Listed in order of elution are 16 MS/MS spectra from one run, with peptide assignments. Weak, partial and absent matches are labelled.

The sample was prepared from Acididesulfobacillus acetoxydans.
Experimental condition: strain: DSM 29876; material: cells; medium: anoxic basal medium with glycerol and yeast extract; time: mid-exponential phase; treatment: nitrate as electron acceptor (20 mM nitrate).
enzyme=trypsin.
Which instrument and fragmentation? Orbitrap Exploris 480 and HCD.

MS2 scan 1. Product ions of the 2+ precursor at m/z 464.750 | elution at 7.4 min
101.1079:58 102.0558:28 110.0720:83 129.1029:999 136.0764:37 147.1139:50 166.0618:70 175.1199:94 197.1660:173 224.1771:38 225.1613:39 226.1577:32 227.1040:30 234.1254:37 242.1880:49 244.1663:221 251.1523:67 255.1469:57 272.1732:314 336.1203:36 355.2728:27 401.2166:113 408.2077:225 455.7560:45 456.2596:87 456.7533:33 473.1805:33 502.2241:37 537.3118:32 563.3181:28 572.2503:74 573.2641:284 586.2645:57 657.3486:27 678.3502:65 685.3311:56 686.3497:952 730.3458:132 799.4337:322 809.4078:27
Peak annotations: 147.1139: y_1; 244.1663: y_2; 563.3181: y_5; 678.3502: y_6; 408.2077: y_7++; 251.1523: b_2; 586.2645: b_5; 685.3311: b_6; 129.1029: y_1-H2O; 226.1577: y_2-H2O; 101.1079: immonium K; 110.0720: immonium H; 136.0764: immonium Y
Interpretation: IHDGYVPK
Estimated probability: 0.99
Runners-up: none
Calculated monoisotopic mass: 927.4814 Da
Cleavages seen: 6 of 7
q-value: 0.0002
Taxon: Acididesulfobacillus acetoxydans
Likely interfering peptide: KILGDEPR (2+, m/z 464.27): 175.1199: y_1; 242.1880: b_2; 272.1732: y_2; 355.2728: b_3; 401.2166: y_3; 573.2641: y_5; 686.3497: y_6; 799.4337: y_7

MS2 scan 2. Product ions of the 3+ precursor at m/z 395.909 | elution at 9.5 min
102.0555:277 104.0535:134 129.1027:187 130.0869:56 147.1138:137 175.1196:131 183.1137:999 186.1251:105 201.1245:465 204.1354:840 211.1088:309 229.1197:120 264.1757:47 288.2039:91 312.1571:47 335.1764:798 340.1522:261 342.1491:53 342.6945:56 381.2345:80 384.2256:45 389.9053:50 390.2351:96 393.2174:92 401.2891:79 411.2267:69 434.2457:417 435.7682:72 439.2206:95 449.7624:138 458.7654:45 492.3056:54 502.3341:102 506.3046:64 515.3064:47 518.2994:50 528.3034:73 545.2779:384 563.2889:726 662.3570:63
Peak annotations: 175.1196: y_1; 288.2039: y_2; 401.2891: y_3; 502.3341: y_4; 458.7654: y_7++; 342.6945: b_5++; 393.2174: b_6++; 449.7624: b_7++; 506.3046: b_8++; 528.3034: y_8-NH3++; 389.9053: precursor-H2O+++; 390.2351: precursor-NH3+++; 102.0555: immonium E
Interpretation: LRREETLIR
Estimated probability: 0.90
Runners-up: none
Calculated monoisotopic mass: 1184.6990 Da
Cleavages seen: 5 of 8
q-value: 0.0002
Taxon: Acididesulfobacillus acetoxydans

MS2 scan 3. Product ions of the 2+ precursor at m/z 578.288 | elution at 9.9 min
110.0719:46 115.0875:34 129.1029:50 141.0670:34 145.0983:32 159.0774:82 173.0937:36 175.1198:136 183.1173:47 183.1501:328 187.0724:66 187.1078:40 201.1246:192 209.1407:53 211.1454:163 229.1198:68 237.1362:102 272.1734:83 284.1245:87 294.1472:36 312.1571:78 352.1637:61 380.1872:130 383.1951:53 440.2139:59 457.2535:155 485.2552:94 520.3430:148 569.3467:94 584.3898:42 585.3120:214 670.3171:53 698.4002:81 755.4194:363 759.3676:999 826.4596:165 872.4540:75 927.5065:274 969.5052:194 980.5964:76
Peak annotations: 759.3676: y_7; 380.1872: y_7++; 872.4540: y_8; 969.5052: y_9; 485.2552: y_9++; 187.0724: b_2; 284.1245: b_3; 159.0774: a_2; 670.3171: int(PERSAE)
Interpretation: GEPLPERSAEA
Estimated probability: 0.90
Runners-up: none
Calculated monoisotopic mass: 1154.5568 Da
Cleavages seen: 3 of 10
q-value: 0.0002
Taxon: Acididesulfobacillus acetoxydans
Likely interfering peptide: EVTAGLQGQPR (2+, m/z 578.31): 175.1198: y_1; 229.1198: b_2; 272.1734: y_2; 457.2535: y_4; 585.3120: y_5; 698.4002: y_6; 755.4194: y_7; 826.4596: y_8; 927.5065: y_9

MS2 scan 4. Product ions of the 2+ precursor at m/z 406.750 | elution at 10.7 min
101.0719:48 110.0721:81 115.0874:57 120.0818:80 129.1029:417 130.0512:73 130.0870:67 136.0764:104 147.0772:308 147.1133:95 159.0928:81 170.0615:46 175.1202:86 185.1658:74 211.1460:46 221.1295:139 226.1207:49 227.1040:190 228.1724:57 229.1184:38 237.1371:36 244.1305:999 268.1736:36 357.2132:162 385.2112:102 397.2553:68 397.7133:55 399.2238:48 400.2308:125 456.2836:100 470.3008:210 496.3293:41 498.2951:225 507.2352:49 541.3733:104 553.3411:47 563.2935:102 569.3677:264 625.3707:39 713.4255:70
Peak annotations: 147.0772: y_1; 244.1305: y_2; 713.4255: y_6; 228.1724: b_2; 357.2132: b_3; 456.2836: b_4; 569.3677: b_5; 130.0512: y_1-NH3; 226.1207: y_2-H2O; 227.1040: y_2-NH3; 211.1460: b_2-NH3; 541.3733: a_5; 229.1184: int(EV); 470.3008: int(KEVL); 101.0719: immonium Q
Interpretation: VKEVLPQ
Estimated probability: 0.99
Runners-up: none
Calculated monoisotopic mass: 811.4804 Da
Cleavages seen: 6 of 6
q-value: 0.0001
Taxon: Acididesulfobacillus acetoxydans

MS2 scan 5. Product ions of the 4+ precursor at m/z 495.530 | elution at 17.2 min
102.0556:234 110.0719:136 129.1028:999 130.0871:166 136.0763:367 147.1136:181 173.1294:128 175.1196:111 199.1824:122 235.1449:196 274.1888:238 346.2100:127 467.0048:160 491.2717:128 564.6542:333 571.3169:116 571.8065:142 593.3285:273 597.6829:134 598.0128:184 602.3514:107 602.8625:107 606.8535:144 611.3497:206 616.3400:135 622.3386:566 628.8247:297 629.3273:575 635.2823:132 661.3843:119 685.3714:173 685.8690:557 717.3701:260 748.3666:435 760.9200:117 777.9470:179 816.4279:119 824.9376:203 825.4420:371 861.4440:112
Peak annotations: 147.1136: y_1; 606.8535: y_10++; 777.9470: y_13++; 564.6542: y_14+++; 597.6829: y_15+++; 129.1028: y_1-H2O; 130.0871: y_1-NH3; 491.2717: precursor-NH3++++; 102.0556: immonium E; 110.0719: immonium H; 598.0128: y_15+++ M+1
Interpretation: STVHKDVTERLPLINEK
Estimated probability: 0.90
Runners-up: none
Calculated monoisotopic mass: 1978.0847 Da
Cleavages seen: 5 of 16
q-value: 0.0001
Taxon: Acididesulfobacillus acetoxydans

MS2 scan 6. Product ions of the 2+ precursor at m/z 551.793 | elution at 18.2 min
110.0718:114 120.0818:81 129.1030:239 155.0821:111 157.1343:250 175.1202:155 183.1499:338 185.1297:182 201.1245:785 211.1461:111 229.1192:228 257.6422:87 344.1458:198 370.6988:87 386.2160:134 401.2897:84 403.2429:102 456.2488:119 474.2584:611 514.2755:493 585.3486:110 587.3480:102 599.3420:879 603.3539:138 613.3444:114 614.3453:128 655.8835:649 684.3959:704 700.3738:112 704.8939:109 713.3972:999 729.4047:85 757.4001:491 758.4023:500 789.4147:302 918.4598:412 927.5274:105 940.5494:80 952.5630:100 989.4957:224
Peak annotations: 175.1202: y_1; 401.2897: y_3; 603.3539: y_5; 789.4147: y_7; 918.4598: y_8; 989.4957: y_9; 185.1297: b_2; 157.1343: a_2
Interpretation: LAEGESDLLR
Estimated probability: 0.99
Runners-up: none
Calculated monoisotopic mass: 1101.5666 Da
Cleavages seen: 6 of 9
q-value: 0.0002
Taxon: Acididesulfobacillus acetoxydans
Likely interfering peptide: RTGAQVSGPIPLPTEK (3+, m/z 550.98): 386.2160: b_4; 474.2584: y_4; 514.2755: b_5; 587.3480: y_5; 613.3444: b_6; 684.3959: y_6; 700.3738: b_7; 757.4001: b_8

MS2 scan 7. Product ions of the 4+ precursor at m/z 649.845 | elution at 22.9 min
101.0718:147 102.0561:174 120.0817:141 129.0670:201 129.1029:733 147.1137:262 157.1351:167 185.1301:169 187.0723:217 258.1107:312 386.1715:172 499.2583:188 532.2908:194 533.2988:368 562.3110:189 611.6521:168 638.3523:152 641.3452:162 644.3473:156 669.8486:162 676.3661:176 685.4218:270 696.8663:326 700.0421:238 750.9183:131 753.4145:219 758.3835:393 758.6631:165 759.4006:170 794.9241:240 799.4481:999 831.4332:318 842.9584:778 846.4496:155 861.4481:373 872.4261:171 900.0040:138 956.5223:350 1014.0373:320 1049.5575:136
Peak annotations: 147.1137: y_1; 685.4218: y_7; 750.9183: y_14++; 799.4481: y_15++; 533.2988: y_15+++; 842.9584: y_16++; 562.3110: y_16+++; 956.5223: y_19++; 1014.0373: y_20++; 676.3661: y_20+++; 1049.5575: y_21++; 700.0421: y_21+++; 129.0670: b_2; 258.1107: b_3; 386.1715: b_4; 499.2583: b_5; 129.1029: y_1-H2O; 101.0718: a_2; 157.1351: int(LA-CO); 185.1301: int(LA); 187.0723: int(GE); 102.0561: immonium E
Interpretation: AGEQLADGGLSPMVGRDEKGPTAVLK
Estimated probability: 0.90
Runners-up: none
Calculated monoisotopic mass: 2595.3327 Da
Cleavages seen: 11 of 25
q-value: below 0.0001
Taxon: Acididesulfobacillus acetoxydans

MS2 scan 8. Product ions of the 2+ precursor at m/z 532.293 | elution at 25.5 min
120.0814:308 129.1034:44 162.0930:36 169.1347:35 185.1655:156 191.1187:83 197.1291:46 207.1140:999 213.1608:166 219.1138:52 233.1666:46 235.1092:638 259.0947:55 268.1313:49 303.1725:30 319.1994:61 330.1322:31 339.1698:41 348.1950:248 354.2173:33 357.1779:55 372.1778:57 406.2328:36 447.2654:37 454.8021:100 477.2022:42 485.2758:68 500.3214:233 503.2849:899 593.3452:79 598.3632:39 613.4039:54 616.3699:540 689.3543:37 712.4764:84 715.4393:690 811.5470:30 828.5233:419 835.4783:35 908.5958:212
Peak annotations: 593.3452: y_5; 835.4783: y_7
Interpretation: LDEIYALAR
Estimated probability: 0.90
Runners-up: none
Calculated monoisotopic mass: 1062.5710 Da
Cleavages seen: 2 of 8
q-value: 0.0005
Taxon: Acididesulfobacillus acetoxydans
Likely interfering peptide: SFIVLPSTAK (2+, m/z 531.82): 235.1092: b_2; 319.1994: y_3; 406.2328: y_4; 503.2849: y_5; 616.3699: y_6; 715.4393: y_7; 828.5233: y_8

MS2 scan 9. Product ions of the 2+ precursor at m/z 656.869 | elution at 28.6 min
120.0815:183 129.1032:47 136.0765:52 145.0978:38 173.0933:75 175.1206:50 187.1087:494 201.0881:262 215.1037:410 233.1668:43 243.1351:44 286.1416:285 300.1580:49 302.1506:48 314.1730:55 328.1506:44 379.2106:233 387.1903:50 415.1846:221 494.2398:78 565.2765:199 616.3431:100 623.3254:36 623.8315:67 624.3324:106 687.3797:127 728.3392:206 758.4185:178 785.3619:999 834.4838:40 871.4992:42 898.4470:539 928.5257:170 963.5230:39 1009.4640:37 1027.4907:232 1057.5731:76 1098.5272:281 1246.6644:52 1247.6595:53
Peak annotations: 175.1206: y_1; 616.3431: y_6; 687.3797: y_7; 758.4185: y_8; 871.4992: y_9; 928.5257: y_10; 1057.5731: y_11
Interpretation: AALEGLAAGLAAER
Estimated probability: 0.90
Runners-up: none
Calculated monoisotopic mass: 1311.7147 Da
Cleavages seen: 7 of 13
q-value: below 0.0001
Taxon: Acididesulfobacillus acetoxydans
Likely interfering peptide: DVAELGYADFGR (2+, m/z 656.82): 215.1037: b_2; 286.1416: b_3; 379.2106: y_3; 415.1846: b_4; 494.2398: y_4; 565.2765: y_5; 728.3392: y_6; 785.3619: y_7; 898.4470: y_8; 1027.4907: y_9; 1098.5272: y_10

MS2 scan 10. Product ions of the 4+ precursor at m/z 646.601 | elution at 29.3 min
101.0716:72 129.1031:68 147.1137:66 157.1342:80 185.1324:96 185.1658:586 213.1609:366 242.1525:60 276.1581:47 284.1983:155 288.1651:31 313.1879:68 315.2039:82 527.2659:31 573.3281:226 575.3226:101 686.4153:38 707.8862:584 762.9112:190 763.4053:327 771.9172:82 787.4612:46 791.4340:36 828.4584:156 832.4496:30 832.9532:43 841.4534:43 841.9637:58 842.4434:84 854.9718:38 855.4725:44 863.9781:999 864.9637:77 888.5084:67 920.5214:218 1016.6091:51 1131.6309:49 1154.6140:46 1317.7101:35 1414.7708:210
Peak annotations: 147.1137: y_1; 315.2039: y_3; 575.3226: y_5; 288.1651: y_5++; 284.1983: b_3; 841.4534: b_15++; 129.1031: y_1-H2O; 854.9718: y_15-NH3++; 832.4496: b_15-H2O++; 101.0716: immonium Q; 832.9532: b_15-H2O++ M+1; 855.4725: y_15-NH3++ M+1
Interpretation: AVLDKMEAQLRPVETPMVPYPAK
Estimated probability: 0.60
Runners-up: none
Likely interfering peptide: VLAIQPWDKTTLPSIEK (3+, m/z 647.04): 213.1609: b_2; 276.1581: y_2; 573.3281: y_5; 686.4153: y_6; 787.4612: y_7; 888.5084: y_8; 1016.6091: y_9; 1131.6309: y_10; 1317.7101: y_11; 1414.7708: y_12

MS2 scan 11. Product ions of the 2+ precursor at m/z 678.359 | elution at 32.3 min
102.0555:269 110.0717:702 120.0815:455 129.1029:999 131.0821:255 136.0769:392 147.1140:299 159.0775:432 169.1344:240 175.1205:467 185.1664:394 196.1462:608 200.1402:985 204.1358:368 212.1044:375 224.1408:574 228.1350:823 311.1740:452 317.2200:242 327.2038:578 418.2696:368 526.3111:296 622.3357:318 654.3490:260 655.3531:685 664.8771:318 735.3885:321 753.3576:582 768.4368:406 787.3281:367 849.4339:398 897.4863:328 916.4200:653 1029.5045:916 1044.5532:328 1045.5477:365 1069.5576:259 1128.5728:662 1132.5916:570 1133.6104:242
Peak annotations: 175.1205: y_1; 753.3576: y_7; 916.4200: y_8; 1029.5045: y_9; 1128.5728: y_10; 228.1350: b_2; 327.2038: b_3; 200.1402: a_2; 120.0815: immonium F; 136.0769: immonium Y
Interpretation: NIVLYFADTSGR
Estimated probability: 0.90
Runners-up: none
Calculated monoisotopic mass: 1354.6881 Da
Cleavages seen: 5 of 11
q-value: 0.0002
Taxon: Acididesulfobacillus acetoxydans
Likely interfering peptide: SALPNSEILIHQPLIGGHGLSGQATEIEIHTR (5+, m/z 678.57): 159.0775: b_2; 526.3111: y_4; 655.3531: y_5; 768.4368: y_6; 897.4863: y_7

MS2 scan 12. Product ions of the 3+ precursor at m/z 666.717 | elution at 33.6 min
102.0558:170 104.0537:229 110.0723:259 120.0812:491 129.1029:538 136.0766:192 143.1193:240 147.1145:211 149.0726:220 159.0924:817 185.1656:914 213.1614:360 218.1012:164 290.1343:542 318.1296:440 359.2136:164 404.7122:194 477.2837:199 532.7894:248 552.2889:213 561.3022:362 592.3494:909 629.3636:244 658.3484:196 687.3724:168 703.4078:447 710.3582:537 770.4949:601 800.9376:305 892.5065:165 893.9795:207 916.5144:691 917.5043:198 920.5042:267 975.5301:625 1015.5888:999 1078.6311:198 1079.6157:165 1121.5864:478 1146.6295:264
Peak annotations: 592.3494: y_6; 1078.6311: y_10; 710.3582: b_6; 920.5042: b_8; 800.9376: b_14++; 892.5065: a_8; 136.0766: immonium Y
Interpretation: DNRPLNPLPYLIPPPGKP
Estimated probability: 0.60
Runners-up: none

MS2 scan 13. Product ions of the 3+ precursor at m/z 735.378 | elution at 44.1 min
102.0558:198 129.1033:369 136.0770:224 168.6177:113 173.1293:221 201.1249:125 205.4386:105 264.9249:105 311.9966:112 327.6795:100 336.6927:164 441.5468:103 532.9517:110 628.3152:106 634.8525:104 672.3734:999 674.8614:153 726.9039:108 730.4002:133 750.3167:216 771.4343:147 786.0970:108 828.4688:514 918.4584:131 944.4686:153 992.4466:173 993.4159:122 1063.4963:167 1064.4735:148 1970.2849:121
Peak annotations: 672.3734: y_6; 336.6927: y_6++; 771.4343: y_7; 828.4688: y_8; 201.1249: b_2; 1063.4963: b_9; 327.6795: y_6-H2O++; 173.1293: a_2; 750.3167: int(PFFNED); 102.0558: immonium E
Interpretation: SIPFFNEDLEALGVPETVAR
Estimated probability: 0.90
Runners-up: none
Calculated monoisotopic mass: 2203.1161 Da
Cleavages seen: 5 of 19
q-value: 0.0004
Taxon: Acididesulfobacillus acetoxydans

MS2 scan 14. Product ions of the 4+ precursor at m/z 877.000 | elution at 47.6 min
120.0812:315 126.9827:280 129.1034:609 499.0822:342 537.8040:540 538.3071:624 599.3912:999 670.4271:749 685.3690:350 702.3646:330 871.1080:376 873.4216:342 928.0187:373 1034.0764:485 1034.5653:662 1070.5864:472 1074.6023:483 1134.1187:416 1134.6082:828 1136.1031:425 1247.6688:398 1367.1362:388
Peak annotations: 599.3912: y_5; 670.4271: y_6; 1074.6023: y_10; 537.8040: y_10++; 1034.0764: y_20++; 1134.1187: y_22++; 538.3071: y_10++ M+1
Interpretation: LGATLLLDTLAGVEAGTVRPVPQTGPGSYAPLLTR
Estimated probability: 0.60
Runners-up: none

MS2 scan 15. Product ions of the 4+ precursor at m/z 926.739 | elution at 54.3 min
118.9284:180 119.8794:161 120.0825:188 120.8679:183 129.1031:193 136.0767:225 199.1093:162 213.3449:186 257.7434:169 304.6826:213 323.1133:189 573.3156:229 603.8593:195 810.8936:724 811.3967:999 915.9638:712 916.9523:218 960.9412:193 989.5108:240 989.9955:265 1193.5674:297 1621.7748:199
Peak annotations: 810.8936: y_14++; 915.9638: y_16++; 989.5108: y_17++; 603.8593: b_12++; 129.1031: y_1-H2O; 120.0825: immonium F; 136.0767: immonium Y; 811.3967: y_14++ M+1
Interpretation: VTAGKPILALQNIEDYFPLPADFVHDDSVFMLK
Estimated probability: 0.60
Runners-up: none

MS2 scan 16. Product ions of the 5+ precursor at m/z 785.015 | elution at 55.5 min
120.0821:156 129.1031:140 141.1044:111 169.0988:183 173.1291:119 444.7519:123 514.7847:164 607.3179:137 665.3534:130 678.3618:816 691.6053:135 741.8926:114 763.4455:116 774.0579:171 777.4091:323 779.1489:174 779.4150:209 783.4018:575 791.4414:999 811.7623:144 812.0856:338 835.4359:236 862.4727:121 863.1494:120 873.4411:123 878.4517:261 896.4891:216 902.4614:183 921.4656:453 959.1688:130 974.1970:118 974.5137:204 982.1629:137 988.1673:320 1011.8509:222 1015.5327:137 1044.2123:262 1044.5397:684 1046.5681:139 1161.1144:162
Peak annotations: 902.4614: y_7; 1015.5327: y_8; 665.3534: y_11++; 774.0579: y_20+++; 811.7623: y_21+++; 835.4359: y_22+++; 878.4517: y_23+++; 921.4656: y_24+++; 959.1688: y_25+++; 988.1673: y_26+++; 1011.8509: y_27+++; 1044.2123: y_28+++; 607.3179: b_6; 678.3618: b_7; 791.4414: b_8; 444.7519: b_9++; 1046.5681: b_11; 514.7847: b_11-H2O++; 763.4455: a_8; 141.1044: int(PA-CO); 169.0988: int(PA); 1044.5397: y_28+++ M+1
Interpretation: LAHGIDALPASLEEALTELSKDSVMKDALGEHIYQR
Estimated probability: 0.90
Runners-up: none
Calculated monoisotopic mass: 3919.9990 Da
Cleavages seen: 14 of 35
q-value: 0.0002
Taxon: Acididesulfobacillus acetoxydans